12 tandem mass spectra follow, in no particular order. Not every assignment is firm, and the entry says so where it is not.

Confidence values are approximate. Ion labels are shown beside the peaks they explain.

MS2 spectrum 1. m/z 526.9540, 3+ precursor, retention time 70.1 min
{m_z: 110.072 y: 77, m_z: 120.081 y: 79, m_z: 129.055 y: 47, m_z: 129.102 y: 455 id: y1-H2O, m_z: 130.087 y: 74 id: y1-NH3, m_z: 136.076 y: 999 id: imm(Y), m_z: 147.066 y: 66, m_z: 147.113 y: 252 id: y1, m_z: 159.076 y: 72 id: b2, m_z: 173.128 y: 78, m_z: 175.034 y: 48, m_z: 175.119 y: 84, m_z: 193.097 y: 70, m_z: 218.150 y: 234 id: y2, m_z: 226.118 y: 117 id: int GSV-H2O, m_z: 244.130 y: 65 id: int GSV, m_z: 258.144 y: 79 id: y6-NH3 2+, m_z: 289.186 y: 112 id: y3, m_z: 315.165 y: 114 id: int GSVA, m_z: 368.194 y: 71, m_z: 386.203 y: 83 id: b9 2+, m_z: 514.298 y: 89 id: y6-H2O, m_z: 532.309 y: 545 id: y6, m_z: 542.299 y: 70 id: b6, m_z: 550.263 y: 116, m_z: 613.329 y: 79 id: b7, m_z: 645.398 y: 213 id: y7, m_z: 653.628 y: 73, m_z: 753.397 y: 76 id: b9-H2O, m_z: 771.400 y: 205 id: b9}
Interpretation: TGAKPSATGYLGSVAAK [99%]
Modified residues: none
Matched intensity: 83%
Specificity: one end was not made by the enzyme
Stretches of unproven order: T1-G2, A3-S6, T8-G9, G12-V14

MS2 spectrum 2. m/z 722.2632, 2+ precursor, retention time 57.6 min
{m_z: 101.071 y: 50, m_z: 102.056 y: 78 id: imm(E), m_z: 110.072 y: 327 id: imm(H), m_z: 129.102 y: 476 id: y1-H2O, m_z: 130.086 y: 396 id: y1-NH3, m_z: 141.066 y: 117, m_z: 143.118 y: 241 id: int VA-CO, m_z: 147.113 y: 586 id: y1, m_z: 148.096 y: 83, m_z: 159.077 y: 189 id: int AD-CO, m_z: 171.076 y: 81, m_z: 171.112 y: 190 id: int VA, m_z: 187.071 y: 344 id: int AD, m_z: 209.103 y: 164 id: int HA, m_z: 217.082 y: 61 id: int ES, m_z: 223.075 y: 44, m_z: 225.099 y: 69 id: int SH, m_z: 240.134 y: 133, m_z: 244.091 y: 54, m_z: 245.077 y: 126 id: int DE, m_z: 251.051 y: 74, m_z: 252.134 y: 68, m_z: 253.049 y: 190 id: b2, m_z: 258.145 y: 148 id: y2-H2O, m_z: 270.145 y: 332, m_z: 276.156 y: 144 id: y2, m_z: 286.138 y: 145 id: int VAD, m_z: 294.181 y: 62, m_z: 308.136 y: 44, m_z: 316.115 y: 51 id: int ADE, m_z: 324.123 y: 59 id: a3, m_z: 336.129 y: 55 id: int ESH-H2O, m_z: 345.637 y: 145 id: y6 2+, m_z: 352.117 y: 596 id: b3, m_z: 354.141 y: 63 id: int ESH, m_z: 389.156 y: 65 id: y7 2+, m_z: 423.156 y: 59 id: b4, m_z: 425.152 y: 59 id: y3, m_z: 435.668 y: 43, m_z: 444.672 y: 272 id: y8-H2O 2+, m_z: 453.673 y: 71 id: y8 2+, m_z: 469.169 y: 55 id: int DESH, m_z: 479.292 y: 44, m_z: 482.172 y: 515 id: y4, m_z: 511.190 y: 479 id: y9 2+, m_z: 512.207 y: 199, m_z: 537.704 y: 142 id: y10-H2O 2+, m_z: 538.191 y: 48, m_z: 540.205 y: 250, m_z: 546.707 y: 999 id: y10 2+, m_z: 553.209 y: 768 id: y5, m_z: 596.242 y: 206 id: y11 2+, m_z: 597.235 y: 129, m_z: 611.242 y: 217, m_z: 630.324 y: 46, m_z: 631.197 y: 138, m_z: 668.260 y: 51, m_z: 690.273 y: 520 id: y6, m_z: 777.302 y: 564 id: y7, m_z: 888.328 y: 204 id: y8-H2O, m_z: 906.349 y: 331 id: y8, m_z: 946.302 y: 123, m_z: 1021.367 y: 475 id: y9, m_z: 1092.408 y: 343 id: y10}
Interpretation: TC[Trioxidation]VADESHAGC[Methylthio]EK [90%]
Modified residues: trioxidation on C2 and methylthio (MMTS) blocking on C11
Matched intensity: 82%
Stretches of unproven order: T1-C2

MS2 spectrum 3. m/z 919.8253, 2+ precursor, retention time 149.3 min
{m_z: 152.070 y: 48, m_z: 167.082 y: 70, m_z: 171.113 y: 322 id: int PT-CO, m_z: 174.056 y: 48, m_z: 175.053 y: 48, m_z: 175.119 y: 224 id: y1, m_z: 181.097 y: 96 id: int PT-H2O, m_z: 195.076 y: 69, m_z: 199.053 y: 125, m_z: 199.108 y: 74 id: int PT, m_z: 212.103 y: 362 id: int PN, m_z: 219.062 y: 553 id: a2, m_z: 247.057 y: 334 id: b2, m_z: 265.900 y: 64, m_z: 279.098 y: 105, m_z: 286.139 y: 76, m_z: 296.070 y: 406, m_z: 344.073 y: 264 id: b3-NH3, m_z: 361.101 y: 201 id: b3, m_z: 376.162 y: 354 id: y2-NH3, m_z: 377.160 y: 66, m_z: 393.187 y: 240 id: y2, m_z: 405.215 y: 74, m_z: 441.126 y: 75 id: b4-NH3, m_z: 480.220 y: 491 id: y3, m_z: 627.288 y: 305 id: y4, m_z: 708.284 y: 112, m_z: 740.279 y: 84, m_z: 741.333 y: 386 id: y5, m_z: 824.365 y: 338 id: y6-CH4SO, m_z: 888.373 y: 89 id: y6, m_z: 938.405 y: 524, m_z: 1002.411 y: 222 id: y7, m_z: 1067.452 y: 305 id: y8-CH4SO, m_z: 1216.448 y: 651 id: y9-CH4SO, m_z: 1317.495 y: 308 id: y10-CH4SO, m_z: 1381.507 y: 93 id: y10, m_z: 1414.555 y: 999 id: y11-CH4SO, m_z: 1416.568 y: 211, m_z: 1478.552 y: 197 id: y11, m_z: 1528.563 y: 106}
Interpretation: C[Methylthio]PNPTC[Methylthio]ENM[Oxidation]NFSW[Dioxidation]R [90%]
Modified residues: methylthio (MMTS) blocking on C1, methylthio (MMTS) blocking on C6, oxidation on M9 and dioxidation on W13
Matched intensity: 77%
Stretches of unproven order: C1-P2, T5-E7

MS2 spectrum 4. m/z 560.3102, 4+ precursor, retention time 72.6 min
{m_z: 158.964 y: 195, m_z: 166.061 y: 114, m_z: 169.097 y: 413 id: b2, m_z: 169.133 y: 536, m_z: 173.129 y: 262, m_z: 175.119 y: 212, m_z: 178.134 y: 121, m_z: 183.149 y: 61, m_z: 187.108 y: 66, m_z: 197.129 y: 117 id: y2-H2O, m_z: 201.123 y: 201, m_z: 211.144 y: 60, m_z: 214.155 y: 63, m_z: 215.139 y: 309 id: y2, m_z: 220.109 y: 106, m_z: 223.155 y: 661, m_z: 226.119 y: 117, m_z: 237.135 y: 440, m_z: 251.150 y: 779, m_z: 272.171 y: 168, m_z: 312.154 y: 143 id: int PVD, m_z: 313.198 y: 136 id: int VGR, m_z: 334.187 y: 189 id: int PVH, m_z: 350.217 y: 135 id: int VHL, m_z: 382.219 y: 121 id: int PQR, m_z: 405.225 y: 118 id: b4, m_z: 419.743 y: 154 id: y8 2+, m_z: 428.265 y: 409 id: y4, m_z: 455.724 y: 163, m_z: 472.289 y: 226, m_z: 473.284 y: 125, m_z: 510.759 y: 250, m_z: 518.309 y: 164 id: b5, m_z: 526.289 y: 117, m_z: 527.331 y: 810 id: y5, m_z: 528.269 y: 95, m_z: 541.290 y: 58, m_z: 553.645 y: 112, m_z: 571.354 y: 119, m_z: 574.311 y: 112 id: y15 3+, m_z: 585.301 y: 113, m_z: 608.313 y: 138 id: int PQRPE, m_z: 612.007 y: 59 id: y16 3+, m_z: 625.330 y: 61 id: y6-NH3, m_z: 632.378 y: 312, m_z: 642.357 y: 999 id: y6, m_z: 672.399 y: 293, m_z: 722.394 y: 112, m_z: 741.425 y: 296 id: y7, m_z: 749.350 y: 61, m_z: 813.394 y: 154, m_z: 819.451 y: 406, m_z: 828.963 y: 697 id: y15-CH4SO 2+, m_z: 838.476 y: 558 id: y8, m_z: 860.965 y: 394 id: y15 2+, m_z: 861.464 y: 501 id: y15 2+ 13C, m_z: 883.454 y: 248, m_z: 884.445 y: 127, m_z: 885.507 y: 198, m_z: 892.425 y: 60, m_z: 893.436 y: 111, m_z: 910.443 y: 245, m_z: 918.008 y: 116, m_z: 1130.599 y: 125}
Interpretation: APVHLPQRPEM[Oxidation]KPVDVGRPV [80%]; alternatively APVHLPQRP[Oxidation]EMKPVDVGRPV [5%]; alternatively APVHLP[Oxidation]QRPEMKPVDVGRPV [5%]
Too few site-determining ions to place the modification firmly.

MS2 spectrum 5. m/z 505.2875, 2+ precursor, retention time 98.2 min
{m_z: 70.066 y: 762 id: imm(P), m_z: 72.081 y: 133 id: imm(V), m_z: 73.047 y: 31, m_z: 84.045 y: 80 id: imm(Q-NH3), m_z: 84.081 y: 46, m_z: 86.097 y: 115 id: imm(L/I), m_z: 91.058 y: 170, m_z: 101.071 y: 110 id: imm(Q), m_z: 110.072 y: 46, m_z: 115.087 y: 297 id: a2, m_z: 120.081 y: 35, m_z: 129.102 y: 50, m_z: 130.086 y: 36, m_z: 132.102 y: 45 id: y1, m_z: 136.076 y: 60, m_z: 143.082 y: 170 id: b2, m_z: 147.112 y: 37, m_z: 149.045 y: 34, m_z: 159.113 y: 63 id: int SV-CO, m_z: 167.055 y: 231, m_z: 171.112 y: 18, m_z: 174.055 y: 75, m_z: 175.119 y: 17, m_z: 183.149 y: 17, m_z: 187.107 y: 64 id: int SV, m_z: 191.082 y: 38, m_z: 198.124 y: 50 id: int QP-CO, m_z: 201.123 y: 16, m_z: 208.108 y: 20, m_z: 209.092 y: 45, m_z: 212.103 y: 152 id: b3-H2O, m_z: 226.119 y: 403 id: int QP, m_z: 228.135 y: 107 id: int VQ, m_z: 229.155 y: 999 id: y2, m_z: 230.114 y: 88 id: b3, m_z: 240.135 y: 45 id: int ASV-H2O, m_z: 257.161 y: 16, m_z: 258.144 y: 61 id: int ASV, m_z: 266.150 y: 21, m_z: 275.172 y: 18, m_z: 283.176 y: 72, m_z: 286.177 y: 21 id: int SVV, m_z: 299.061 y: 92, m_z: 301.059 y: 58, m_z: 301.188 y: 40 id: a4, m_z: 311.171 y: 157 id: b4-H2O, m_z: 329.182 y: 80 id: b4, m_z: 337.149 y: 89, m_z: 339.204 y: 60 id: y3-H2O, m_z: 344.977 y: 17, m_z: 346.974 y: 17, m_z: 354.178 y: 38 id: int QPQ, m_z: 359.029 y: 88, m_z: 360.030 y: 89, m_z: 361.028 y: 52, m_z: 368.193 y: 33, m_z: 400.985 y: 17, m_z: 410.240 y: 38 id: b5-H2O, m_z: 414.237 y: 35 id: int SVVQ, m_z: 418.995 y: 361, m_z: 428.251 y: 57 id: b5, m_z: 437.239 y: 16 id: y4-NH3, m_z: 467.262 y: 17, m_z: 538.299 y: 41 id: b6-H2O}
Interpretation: AASVVQPQPL [99%]
Modified residues: none
Matched intensity: 68%
Specificity: one end was not made by the enzyme
Stretches of unproven order: Q6-Q8

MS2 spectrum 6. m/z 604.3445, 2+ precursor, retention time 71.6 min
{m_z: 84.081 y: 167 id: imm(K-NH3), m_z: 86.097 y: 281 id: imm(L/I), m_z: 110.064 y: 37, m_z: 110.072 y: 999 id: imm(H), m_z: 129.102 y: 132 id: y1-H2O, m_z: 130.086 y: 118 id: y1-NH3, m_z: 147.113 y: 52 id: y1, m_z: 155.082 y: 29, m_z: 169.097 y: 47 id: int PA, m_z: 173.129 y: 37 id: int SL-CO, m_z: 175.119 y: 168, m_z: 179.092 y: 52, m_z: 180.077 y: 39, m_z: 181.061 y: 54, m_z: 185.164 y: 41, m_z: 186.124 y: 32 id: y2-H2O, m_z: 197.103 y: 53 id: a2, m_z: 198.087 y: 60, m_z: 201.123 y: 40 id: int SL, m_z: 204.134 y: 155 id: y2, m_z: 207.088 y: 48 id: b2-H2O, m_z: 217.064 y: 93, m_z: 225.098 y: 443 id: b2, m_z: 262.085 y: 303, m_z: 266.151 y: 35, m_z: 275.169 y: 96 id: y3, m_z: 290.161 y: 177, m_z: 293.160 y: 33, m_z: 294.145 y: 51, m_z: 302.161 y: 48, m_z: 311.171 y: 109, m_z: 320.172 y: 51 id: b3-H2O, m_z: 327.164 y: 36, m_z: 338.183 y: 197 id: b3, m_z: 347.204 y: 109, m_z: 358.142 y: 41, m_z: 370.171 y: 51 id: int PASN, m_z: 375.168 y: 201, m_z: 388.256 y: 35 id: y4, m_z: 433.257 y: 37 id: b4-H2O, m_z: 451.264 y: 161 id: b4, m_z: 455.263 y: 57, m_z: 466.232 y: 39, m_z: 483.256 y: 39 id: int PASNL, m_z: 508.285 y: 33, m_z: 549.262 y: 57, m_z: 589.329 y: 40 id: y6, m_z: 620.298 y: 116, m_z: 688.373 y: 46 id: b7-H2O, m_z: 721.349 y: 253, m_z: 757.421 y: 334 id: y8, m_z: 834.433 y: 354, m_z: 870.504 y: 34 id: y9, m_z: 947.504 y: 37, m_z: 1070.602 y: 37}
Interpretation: HSLLPASNLAGK [99%]
Modified residues: none
Matched intensity: 58%
Specificity: one end was not made by the enzyme
Stretches of unproven order: H1-S2, P5-A6, S7-N8

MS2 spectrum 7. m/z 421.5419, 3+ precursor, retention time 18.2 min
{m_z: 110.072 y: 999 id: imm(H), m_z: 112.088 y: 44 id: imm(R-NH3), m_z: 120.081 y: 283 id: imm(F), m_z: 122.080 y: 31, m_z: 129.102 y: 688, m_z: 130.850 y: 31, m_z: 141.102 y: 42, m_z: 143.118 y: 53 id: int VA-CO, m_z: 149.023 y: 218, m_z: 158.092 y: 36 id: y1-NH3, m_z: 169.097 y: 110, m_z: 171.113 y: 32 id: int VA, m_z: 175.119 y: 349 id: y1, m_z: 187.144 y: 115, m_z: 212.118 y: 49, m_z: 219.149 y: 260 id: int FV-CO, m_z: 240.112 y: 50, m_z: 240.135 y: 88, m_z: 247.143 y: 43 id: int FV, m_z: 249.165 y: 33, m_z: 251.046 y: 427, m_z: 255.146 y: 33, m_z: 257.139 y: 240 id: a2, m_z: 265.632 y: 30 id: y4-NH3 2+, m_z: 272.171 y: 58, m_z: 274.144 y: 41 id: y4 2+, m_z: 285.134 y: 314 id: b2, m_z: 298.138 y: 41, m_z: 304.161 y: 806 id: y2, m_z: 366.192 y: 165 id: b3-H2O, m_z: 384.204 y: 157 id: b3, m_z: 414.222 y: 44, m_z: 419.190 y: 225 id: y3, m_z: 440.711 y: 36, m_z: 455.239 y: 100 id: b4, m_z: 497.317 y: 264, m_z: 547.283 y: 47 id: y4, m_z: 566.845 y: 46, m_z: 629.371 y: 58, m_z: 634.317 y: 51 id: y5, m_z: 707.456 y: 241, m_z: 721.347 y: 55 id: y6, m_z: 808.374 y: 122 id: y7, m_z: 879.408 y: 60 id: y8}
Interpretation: HFVASSSKDER [99%]
Modified residues: none
Matched intensity: 63%
Specificity: one end was not made by the enzyme
Stretches of unproven order: H1-F2

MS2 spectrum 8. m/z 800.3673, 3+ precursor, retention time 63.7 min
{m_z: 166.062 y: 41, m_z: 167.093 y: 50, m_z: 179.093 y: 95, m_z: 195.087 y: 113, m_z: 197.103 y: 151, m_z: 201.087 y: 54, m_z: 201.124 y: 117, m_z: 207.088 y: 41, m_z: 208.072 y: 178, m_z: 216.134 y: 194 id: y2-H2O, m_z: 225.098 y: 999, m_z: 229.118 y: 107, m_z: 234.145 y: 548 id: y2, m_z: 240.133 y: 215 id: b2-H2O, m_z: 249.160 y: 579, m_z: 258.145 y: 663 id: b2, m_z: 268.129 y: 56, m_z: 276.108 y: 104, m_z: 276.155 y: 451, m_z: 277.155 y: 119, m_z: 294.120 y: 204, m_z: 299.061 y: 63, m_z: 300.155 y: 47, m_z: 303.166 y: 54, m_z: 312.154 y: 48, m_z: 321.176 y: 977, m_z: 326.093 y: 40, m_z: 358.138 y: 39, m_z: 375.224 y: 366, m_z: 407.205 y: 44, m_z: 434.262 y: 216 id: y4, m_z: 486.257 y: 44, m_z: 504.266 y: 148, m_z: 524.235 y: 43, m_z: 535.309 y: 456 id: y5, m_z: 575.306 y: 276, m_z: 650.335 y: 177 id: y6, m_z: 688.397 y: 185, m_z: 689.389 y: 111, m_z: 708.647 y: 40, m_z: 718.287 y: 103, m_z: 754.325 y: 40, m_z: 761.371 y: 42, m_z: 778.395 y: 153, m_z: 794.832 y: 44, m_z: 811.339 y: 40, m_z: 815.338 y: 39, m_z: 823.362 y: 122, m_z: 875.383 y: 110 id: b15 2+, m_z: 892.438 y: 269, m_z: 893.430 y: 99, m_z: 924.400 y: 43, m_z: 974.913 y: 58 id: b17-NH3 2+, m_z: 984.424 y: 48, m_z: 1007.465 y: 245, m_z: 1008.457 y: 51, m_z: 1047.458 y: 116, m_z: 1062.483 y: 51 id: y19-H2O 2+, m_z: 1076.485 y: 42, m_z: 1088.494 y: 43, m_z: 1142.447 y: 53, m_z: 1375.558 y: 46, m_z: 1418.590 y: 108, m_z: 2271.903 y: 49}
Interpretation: KEDNIQAKEENM[Oxidation]DTSN[Deamidated]TSISK [60%]

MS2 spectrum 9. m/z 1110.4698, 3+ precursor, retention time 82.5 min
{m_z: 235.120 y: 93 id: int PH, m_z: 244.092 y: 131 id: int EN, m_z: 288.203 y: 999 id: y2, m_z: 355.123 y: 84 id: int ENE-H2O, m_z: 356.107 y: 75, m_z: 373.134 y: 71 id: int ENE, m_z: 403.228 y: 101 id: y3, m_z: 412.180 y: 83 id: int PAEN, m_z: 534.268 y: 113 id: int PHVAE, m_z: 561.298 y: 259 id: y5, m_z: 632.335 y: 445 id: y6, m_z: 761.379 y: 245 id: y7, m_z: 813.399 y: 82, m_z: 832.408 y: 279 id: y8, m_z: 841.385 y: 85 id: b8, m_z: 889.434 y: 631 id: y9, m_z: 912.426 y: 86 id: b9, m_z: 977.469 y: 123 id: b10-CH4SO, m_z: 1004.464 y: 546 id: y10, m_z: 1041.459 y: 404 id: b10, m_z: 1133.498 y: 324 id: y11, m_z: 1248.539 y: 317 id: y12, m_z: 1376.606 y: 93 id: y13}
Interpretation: TAM[Oxidation]STPHVAEPAENEQDEQDEN[Deamidated]GAEASADLR [80%]; alternatively TAMSTP[Oxidation]HVAEPAENEQDEQDEN[Deamidated]GAEASADLR [5%]
Too few site-determining ions to place the modification firmly.

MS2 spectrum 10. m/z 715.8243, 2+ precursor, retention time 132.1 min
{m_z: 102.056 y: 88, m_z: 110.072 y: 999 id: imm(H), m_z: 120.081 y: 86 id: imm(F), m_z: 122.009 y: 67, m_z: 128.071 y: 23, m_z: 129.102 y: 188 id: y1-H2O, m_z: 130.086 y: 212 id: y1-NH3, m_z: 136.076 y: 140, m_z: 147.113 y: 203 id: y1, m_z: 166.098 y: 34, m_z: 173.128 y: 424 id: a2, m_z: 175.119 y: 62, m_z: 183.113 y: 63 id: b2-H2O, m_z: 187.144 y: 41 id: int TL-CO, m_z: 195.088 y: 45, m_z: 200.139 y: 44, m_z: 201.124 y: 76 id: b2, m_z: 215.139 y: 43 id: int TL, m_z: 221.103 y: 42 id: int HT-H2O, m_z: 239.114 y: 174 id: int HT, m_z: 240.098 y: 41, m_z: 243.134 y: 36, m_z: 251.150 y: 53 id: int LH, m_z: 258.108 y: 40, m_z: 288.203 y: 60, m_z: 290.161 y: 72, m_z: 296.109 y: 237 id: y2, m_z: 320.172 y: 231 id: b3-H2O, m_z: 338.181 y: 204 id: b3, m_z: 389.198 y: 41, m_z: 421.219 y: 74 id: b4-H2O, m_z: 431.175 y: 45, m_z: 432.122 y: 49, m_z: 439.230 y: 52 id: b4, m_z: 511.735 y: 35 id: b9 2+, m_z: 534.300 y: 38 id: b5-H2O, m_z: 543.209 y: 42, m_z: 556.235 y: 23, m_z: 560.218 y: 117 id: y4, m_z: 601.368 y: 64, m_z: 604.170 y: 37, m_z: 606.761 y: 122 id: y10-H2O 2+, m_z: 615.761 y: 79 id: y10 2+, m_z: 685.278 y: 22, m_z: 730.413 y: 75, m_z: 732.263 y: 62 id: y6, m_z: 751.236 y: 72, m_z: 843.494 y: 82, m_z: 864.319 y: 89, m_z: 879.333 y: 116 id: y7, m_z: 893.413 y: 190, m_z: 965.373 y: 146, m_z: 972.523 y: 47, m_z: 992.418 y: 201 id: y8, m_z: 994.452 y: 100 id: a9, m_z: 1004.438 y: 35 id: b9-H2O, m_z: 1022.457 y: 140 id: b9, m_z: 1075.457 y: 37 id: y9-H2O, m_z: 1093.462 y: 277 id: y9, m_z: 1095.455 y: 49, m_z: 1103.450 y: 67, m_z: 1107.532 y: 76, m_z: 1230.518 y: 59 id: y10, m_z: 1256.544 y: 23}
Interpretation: SLHTLFGDELC[Methylthio]K with a sodium ion in place of a proton (+21.982 Da); the site is not settled [90%]

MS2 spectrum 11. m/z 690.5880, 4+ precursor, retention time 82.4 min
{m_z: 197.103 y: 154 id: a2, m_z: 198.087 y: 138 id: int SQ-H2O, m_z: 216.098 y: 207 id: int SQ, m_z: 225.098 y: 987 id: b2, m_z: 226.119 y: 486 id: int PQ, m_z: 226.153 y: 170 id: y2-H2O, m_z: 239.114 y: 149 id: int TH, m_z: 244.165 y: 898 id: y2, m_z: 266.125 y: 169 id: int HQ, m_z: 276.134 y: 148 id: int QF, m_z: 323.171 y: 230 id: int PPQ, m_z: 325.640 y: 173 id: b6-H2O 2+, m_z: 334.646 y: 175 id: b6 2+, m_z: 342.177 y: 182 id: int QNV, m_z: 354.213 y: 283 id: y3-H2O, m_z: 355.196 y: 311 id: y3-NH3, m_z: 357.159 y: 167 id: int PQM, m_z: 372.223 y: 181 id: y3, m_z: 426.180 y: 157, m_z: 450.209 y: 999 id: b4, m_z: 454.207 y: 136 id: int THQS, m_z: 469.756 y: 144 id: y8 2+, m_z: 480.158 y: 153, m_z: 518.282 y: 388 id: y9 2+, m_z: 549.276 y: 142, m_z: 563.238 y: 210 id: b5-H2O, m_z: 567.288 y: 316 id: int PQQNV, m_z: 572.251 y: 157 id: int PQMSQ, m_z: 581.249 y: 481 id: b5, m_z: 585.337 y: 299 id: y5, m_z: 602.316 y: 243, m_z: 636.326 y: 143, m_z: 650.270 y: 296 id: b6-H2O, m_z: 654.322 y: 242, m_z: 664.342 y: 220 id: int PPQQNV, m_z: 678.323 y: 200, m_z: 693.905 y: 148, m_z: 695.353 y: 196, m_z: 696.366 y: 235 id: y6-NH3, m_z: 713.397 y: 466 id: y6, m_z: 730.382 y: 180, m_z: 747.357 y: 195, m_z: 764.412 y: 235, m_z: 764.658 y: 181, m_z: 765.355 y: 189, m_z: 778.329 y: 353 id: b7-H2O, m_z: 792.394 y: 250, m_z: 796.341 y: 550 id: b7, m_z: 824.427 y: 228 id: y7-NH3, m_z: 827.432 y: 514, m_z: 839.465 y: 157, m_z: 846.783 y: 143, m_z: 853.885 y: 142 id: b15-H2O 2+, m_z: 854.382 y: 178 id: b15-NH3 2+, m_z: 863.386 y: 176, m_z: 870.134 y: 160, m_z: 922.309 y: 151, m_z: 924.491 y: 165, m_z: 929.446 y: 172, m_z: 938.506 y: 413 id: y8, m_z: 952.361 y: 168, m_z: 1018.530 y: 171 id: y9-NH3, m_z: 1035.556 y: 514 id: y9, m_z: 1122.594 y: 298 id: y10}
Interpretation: HSPQMSQFQSLTHQSPPQQNVQPK [99%]
Modified residues: none
Matched intensity: 73%
Specificity: one end was not made by the enzyme
Stretches of unproven order: H1-S2, P3-Q4, F8-Q14, P17-Q18, N20-V21, P23-K24

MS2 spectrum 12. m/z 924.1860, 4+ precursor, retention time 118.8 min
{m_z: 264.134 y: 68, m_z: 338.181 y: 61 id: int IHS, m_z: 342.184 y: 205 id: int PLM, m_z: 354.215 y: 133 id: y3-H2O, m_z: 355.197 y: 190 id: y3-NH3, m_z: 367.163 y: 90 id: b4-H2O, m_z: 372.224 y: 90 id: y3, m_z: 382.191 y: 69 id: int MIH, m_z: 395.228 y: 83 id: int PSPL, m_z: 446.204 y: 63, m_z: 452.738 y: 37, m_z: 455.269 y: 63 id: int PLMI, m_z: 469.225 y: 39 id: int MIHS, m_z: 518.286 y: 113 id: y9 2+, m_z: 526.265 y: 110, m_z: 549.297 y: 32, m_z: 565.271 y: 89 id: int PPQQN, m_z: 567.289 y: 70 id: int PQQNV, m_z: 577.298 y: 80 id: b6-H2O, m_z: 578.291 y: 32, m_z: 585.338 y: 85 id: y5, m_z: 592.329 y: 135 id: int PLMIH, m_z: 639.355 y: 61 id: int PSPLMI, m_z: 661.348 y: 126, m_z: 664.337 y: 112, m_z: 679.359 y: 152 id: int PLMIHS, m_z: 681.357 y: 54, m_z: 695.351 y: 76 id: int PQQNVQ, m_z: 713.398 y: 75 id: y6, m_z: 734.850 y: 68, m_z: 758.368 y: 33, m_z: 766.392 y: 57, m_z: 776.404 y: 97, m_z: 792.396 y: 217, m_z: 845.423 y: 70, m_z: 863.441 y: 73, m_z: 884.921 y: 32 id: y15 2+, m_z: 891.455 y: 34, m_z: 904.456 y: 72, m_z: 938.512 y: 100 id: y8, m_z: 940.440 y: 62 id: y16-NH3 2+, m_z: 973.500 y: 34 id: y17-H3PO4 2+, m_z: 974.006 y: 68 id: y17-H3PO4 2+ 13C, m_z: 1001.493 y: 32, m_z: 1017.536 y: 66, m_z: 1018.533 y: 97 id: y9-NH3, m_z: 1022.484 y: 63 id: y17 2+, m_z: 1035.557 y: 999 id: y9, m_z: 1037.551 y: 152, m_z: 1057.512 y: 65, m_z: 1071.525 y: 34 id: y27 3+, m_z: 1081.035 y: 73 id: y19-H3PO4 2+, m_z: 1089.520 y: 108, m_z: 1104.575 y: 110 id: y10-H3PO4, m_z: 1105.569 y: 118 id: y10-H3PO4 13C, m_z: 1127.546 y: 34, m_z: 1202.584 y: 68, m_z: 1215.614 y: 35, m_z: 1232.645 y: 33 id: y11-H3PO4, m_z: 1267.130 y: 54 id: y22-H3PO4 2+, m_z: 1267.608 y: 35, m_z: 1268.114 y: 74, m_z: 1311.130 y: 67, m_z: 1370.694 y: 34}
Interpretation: EAPSPLMIHSPQM[Oxidation]SQFQSLTHQS[Phospho]PPQQNVQPK [60%]; alternatively EAPSPLMIHSPQM[Oxidation]SQFQS[Phospho]LTHQSPPQQNVQPK [25%]
Too few site-determining ions to place the modification firmly.

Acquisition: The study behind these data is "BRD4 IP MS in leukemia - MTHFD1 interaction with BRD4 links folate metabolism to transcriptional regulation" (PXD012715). Biological source: Homo sapiens. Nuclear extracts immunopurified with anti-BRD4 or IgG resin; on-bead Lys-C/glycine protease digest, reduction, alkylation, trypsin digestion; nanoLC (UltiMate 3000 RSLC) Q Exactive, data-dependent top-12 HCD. Peptides were produced with trypsin as the protease. Fragment spectra were generated by HCD and measured on Q Exactive.